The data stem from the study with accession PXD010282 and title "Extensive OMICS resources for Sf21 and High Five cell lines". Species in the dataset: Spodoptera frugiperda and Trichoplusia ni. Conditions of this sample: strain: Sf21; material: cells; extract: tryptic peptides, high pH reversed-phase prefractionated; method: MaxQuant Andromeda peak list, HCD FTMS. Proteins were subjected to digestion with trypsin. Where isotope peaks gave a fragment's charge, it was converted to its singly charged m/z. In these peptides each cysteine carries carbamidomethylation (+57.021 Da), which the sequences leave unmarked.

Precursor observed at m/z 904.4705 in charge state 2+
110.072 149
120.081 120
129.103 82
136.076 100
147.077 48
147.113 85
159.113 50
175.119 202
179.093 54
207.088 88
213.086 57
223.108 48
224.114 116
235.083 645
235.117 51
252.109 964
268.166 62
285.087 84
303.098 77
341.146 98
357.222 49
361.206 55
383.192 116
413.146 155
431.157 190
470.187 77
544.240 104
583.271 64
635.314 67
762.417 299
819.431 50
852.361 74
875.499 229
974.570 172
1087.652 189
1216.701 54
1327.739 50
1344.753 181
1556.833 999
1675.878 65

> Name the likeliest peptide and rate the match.
1. NHPDQELVLPYVVER - 0.99

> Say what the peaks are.
110.072 [imm. H] | 136.076 [imm. Y] | 175.119 [y1] | 213.086 [internal-PD] | 224.114 [a2] | 235.083 [b2-NH3] | 235.117 [internal-HP] | 252.109 [b2] | 341.146 [internal-PDQ] | 470.187 [internal-PDQE] | 583.271 [internal-PDQEL] | 762.417 [y6] | 875.499 [y7] | 974.570 [y8] | 1087.652 [y9] | 1216.701 [y10] | 1327.739 [y11-NH3] | 1344.753 [y11] | 1556.833 [y13] | 1675.878 [y14-H2O]

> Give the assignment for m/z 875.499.
The ion y7 accounts for m/z 875.499: the last 7 residues (LPYVVER), charge 1+.